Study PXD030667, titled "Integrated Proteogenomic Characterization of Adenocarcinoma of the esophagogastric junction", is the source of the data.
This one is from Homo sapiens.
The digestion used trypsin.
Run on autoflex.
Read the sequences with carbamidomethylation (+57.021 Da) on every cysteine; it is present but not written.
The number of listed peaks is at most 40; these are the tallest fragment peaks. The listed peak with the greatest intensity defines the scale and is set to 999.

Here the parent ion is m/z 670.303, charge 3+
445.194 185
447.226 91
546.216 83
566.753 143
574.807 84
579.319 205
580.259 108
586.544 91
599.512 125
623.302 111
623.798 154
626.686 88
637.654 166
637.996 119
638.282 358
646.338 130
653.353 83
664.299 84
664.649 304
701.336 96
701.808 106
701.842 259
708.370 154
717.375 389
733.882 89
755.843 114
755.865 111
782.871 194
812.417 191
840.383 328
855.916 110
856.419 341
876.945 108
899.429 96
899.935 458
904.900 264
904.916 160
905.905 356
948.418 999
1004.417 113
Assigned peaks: 445.194 b4; 566.753 y9^2; 579.319 y5; 623.302 y10^2; 623.798 y10^2 13C; 637.654 prec-H3PO4^3; 664.299 prec-H2O^3; 664.649 prec-NH3^3; 701.336 y12^2; 708.370 y6; 733.882 y13-H3PO4^2; 782.871 y13^2; 840.383 y14^2; 855.916 y15-H3PO4^2; 899.429 y16-H3PO4^2; 904.916 y15^2; 948.418 y16^2; 1004.417 y8
Peptide: LSEDYGVLKT(+79.97)DEGIAYR
Match confidence: almost certain, 99%
Runners-up: nothing close
Molecular formula: C85H134N21O33P
Matched intensity: 48%
From protein: Peroxiredoxin-2 (PRDX2, P32119)
Protein positions: 111-127
Organism: Homo sapiens
Measured neutral mass: 2007.887 Da
Order not shown by the fragments: G6-V7, T10-D11, G13-R17